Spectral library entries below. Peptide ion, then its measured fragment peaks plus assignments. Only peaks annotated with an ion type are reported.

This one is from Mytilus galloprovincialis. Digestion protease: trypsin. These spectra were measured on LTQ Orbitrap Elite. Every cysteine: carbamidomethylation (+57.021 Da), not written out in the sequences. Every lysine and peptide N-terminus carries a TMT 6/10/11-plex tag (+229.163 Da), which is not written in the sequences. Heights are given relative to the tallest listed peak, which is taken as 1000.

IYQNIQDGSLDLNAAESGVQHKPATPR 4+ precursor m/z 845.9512
1. 136.075:218 = imm. Y
2. 230.169:822 = whole tag
3. 272.172:98 = y2
4. 315.260:62 = a1
5. 343.253:261 = b1
6. 506.316:425 = b2
7. 541.307:396 = y5
8. 634.374:508 = b3
9. 703.906:62 = y11(2+)
10. 720.421:101 = a4
11. 748.417:1000 = b4
12. 833.507:172 = a5
13. 839.462:83 = y14(2+)
14. 861.503:313 = b5
15. 898.559:84 = y6
16. 989.559:57 = b6
17. 1196.608:65 = y21(2+)
18. 1406.785:96 = y11
19. 1476.730:57 = b11
20. 1606.871:76 = y13
Estimated probability: 99%

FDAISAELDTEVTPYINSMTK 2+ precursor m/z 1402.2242
1. 230.169:756 = whole tag
2. 288.118:115 = internal SAE
3. 349.242:124 = a1
4. 362.169:96 = internal TPY
5. 376.275:135 = y1
6. 377.239:137 = b1
7. 477.322:208 = y2
8. 488.247:115 = internal PYIN
9. 492.264:1000 = b2
10. 535.309:196 = a3
11. 563.301:703 = b3
12. 648.391:215 = a4
13. 676.382:394 = b4
14. 745.398:112 = b5-H2O
15. 763.414:432 = b5
16. 834.449:154 = b6
17. 963.491:339 = b7
18. 1076.583:110 = b8
19. 1182.626:328 = y8
20. 1191.594:362 = b9
21. 1421.687:243 = b11
Estimated probability: 99%